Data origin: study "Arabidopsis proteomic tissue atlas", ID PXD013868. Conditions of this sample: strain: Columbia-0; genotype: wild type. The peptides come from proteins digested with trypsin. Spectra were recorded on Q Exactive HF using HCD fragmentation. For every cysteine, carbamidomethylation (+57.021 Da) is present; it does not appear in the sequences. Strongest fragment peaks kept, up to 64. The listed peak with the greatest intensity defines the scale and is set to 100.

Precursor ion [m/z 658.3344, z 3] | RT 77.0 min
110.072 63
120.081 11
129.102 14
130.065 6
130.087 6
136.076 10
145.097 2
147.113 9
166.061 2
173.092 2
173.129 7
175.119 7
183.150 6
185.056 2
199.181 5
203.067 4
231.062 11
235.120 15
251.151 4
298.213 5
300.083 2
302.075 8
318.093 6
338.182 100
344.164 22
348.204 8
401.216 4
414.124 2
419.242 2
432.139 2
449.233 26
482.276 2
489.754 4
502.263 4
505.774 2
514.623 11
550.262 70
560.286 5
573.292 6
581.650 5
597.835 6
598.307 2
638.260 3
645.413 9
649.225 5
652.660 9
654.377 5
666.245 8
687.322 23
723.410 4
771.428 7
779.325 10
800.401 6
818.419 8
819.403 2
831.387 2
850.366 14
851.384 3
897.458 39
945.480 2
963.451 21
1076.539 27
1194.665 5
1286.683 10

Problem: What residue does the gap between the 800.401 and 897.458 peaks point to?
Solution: The gap equals 97.057 and corresponds to proline (P), which has a residue mass of 97.053.

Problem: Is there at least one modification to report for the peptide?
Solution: None to report.

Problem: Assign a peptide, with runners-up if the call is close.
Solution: DDSNPHIALLPLHPDYR [99%]

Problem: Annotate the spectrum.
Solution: 338.182 (y2), 550.262 (y4), 110.072 (imm H), 897.458 (y7), 1076.539 (b10), 449.233 (y7(2+)), 687.322 (y5), 344.164 (y5(2+)), 963.451 (b9), 235.120 (PH internal), 850.366 (b8), 231.062 (b2), 136.076 (imm Y), 779.325 (b7), 1286.683 (b12), 652.660 (precursor-NH3(3+)), 645.413 (PHIALL internal), 348.204 (PHI internal), 666.245 (b6), 771.428 (y13(2+)), 175.119 (y1), 318.093 (b3), 800.401 (y6), 597.835 (y10(2+)), 581.650 (y15(3+)), 649.225 (b6-NH3), 654.377 (y11(2+)), 298.213 (IAL internal), 1194.665 (y10), 560.286 (PLHPD internal), 251.151 (HI internal), 203.067 (a2), 300.083 (b3-H2O), 505.774 (y8(2+)), 419.242 (PHIA internal), 414.124 (b4-H2O), 432.139 (b4)